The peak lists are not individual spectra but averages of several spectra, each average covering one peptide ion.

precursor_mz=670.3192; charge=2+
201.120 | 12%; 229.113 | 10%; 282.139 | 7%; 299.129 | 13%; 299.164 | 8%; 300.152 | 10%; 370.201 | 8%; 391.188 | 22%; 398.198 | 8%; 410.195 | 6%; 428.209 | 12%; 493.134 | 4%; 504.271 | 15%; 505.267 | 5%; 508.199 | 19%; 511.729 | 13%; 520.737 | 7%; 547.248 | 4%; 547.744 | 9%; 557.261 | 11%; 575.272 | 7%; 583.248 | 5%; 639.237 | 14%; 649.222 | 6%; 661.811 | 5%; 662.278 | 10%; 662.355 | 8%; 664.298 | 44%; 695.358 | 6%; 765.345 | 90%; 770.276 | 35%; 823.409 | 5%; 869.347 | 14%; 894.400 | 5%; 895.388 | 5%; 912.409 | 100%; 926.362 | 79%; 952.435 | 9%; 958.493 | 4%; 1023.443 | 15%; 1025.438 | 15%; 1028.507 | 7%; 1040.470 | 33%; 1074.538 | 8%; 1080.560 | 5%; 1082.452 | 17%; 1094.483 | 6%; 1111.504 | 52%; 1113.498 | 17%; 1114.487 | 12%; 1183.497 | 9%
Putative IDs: {"EVAQFTC[+57.0215]LSER": "very high, 99%"}
Matched intensity: 60% | Backbone bonds with an ion: 7 of 10 | Order not fixed by the main ion series: E1-V2, S9-R11
Identified fragments:
201.120,a2
229.113,b2
282.139,b3-18
299.164,int(VAQ)
300.152,b3
391.188,y3
410.195,b4-18
428.209,b4
504.271,y4
505.267,y4 13C
511.729,y8-18^2+
520.737,y8^2+
547.248,y9-18^2+
547.744,y9-17^2+
557.261,b5-18
575.272,b5
664.298,y5
765.345,y6
894.400,y7-18
895.388,y7-17
912.409,y7
1023.443,y8-17
1040.470,y8
1094.483,y9-17
1111.504,y9

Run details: The sample was sourced from Zea mays. The method of fragmentation was CID.